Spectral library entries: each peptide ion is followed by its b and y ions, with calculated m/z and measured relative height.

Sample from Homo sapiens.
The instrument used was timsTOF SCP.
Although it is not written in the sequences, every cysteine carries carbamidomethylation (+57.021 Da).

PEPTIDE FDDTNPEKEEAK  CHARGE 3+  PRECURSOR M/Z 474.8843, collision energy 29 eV
1045.516   42.85% <y9> | 944.468   42.07% <y8> | 830.425   63.48% <y7> | 733.373   54.79% <y6>
638.289   84.91% <y11(2+)> | 604.330   46.83% <y5> | 580.775   46.83% <y10(2+)> | 523.262   100.00% <y9(2+)>
479.177   43.65% <b4> | 476.235   30.15% <y4> | 415.716   90.48% <y7(2+)> | 378.130   57.13% <b3>
347.193   31.74% <y3> | 263.103   53.96% <b2> | 218.150   40.48% <y2>

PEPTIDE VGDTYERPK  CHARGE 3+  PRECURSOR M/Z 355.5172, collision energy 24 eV
793.420   83.50% <y6> | 692.373   100.00% <y5> | 529.309   56.15% <y4> | 483.238   33.01% <y8(2+)>
400.267   70.75% <y3> | 397.214   49.54% <y6(2+)>

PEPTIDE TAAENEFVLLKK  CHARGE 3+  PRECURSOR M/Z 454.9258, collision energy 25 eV
990.598   21.06% <y8> | 876.555   46.78% <y7> | 747.513   100.00% <y6> | 631.361   35.67% <y11(2+)>
616.257   30.42% <b6> | 600.444   54.98% <y5> | 595.843   35.08% <y10(2+)> | 560.324   29.83% <y9(2+)>
501.376   68.99% <y4> | 495.803   34.50% <y8(2+)> | 487.215   56.74% <b5> | 388.292   36.84% <y3>
373.172   52.64% <b4> | 275.208   47.95% <y2> | 244.129   96.48% <b3>

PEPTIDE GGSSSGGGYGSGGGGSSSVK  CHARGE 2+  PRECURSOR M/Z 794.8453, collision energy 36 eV
1213.544   30.57% <y15> | 1099.501   33.33% <y13> | 1042.480   25.68% <y12> | 968.370   54.15% <b13>
879.417   100.00% <y11> | 822.395   7.64% <y10> | 735.363   64.60% <y9> | 710.274   70.12% <b9>
678.342   56.93% <y8> | 621.320   40.28% <y7> | 564.299   35.42% <y6> | 547.211   54.15% <b8>
433.168   79.15% <b6> | 420.245   46.53% <y4> | 376.146   33.33% <b5> | 289.114   65.97% <b4>
246.181   49.32% <y2>

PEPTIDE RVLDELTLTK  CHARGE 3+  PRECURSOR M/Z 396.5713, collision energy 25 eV
827.462   19.57% <b7> | 726.414   18.32% <b6> | 704.419   14.90% <y6> | 613.330   57.47% <b5>
575.376   21.74% <y5> | 484.288   100.00% <b4> | 462.292   40.06% <y4> | 369.261   36.65% <b3>
361.245   28.27% <y3> | 248.160   15.83% <y2>

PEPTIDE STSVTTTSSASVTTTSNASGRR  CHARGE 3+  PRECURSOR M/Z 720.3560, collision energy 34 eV
985.991   64.89% <y20(2+)> | 942.474   38.94% <y19(2+)> | 892.940   100.00% <y18(2+)> | 842.416   38.94% <y17(2+)>
791.893   27.49% <y16(2+)> | 741.369   81.69% <y15(2+)> | 697.853   46.56% <y14(2+)> | 577.283   33.59% <b6>
476.235   37.40% <b5> | 375.187   38.16% <b4>

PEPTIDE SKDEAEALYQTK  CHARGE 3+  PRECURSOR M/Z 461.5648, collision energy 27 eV
844.405   20.34% <b8> | 731.321   30.93% <b7> | 723.404   18.23% <y6> | 660.284   43.21% <b6>
652.366   56.35% <y5> | 539.282   100.00% <y4> | 531.241   65.23% <b5> | 460.204   16.10% <b4>
376.219   40.26% <y3> | 248.160   27.54% <y2>